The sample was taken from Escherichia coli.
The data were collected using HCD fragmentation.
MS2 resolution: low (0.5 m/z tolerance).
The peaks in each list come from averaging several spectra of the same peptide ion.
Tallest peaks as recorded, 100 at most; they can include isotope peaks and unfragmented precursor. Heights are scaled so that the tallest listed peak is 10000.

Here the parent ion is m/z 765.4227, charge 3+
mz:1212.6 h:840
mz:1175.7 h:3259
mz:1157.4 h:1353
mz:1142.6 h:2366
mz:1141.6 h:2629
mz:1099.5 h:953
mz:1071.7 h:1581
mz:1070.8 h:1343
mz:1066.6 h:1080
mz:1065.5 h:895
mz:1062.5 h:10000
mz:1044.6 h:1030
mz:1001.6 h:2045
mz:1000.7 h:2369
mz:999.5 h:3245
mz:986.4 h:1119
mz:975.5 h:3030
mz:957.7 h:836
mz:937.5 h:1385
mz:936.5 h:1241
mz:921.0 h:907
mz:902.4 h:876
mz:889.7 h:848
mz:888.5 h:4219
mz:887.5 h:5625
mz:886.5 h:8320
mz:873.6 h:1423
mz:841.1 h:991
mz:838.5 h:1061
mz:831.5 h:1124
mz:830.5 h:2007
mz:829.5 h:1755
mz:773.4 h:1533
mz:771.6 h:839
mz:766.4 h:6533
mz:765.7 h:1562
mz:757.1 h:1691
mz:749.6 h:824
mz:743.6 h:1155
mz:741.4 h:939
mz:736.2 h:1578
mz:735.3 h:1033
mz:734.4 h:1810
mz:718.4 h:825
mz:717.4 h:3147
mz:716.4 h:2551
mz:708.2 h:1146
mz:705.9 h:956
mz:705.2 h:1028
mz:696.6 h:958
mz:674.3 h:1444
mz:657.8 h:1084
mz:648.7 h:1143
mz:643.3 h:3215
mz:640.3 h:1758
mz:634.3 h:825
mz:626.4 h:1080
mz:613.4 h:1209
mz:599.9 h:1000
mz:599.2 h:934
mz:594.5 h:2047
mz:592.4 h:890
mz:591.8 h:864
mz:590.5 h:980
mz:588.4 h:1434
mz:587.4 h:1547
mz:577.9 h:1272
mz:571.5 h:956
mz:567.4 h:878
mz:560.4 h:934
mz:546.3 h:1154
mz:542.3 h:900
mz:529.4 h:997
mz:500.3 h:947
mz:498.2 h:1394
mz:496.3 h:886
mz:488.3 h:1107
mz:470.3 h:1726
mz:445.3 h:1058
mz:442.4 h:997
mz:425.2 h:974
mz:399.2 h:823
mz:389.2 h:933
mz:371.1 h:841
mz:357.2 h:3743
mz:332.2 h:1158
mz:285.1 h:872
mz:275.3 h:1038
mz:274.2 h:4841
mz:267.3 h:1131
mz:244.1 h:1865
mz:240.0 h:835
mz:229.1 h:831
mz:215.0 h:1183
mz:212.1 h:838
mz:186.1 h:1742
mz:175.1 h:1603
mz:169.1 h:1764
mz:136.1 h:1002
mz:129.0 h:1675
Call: GKVPVINPNSM[Oxidation]AALGIEVVDVR [almost certain]
PTMs: oxidation on M11
Elemental formula: C100H172N28O31S
Monoisotopic mass: 2293.2464 Da
Backbone bonds with an ion: 14 of 21
From protein: Modulator of FtsH protease HflC (hflC, P0ABC3)
Order not fixed by the main ion series: G1-K2, P4-I6, N7-M11
Peak labels: 169.1 is b2-NH3; 175.1 is y1; 186.1 is b2; 274.2 is y2; 285.1 is b3; 389.2 is y3; 470.3 is y4-H2O; 488.3 is y4; 571.5 is y11^2+; 587.4 is y5; 594.5 is b6; 705.2 is b14^2+; 716.4 is y6; 829.5 is y7; 886.5 is y8; 887.5 is y8 isotope; 999.5 is y9; 1000.7 is y9 isotope; 1070.8 is y10; 1141.6 is y11; 1142.6 is y11 isotope